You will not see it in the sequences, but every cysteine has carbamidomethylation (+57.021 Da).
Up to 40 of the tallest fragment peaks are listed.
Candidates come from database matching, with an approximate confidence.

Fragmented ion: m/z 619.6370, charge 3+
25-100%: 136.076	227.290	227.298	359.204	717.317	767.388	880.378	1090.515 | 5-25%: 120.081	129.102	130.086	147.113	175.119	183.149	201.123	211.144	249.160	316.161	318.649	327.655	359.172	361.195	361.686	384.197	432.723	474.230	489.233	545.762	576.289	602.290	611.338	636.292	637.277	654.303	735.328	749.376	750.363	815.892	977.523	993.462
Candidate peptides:
  QLM[Oxidation]HQLPIYDQDPSR | secure
Elemental formula: C80H125N23O26S; Monoisotopic mass: 1855.8887 Da; Mass error: +0.3 ppm; Intensity explained: 60%; Bond coverage: 9 of 14; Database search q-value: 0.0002; From protein: LIM and cysteine-rich domains protein 1 (LMCD1, Q9NZU5); Position in protein: 156-170; Species: Homo sapiens; Order taken from the database: Q1-Q5, P13-S14
Fragment matches:
175.119	y1 +R
359.204	y3 +PS
474.230	y4 +D
602.290	y5 +Q
717.317	y6 +D
880.378	y7 +Y
993.462	y8 +I
1090.515	y9 +P
545.762	y9^2+
654.303	b5
327.655	b5^2+
767.388	b6 +L
384.197	b6^2+
432.723	b7^2+ +P
977.523	b8 +I
636.292	b5-18
637.277	b5-17
318.649	b5-18^2+
749.376	b6-18
750.363	b6-17
183.149	int LP-28
211.144	int LP
489.233	int PIYD
136.076	immonium Y

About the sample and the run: Source organism: Homo sapiens. The peptides come from proteins digested with trypsin. Fragment spectra were generated by HCD and measured on Orbitrap Exploris 480.